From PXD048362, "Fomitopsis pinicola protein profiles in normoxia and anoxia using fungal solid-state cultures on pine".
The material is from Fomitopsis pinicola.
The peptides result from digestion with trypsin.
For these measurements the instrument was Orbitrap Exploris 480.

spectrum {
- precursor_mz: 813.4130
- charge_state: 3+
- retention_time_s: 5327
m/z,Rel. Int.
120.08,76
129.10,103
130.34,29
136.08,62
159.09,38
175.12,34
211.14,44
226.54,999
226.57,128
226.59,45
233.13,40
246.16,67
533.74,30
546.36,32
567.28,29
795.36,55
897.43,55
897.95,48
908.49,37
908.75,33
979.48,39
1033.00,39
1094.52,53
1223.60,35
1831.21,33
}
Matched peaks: 175.12 y1, 246.16 y2, 795.36 y7, 979.48 y9, 1094.52 y10, 897.43 y18 2+, 1033.00 y21 2+, 211.14 b2, 120.08 F immonium, 136.08 Y immonium
Candidate sequences:
- LPYGTLASGADGIKDAITGFEDAR (90%)
Formula: C107H168N28O37 | Monoisotopic mass: 2437.2125 Da | Precursor mass error: +1.9 ppm | Intensity explained: 24% | Bond coverage: 8 of 23 | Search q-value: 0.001 | From protein: Serine/threonine-protein phosphatase (FOMPIDRAFT_73079, S8EKY3) | Position in protein: 472-495 | Observed mass: 2437.217 Da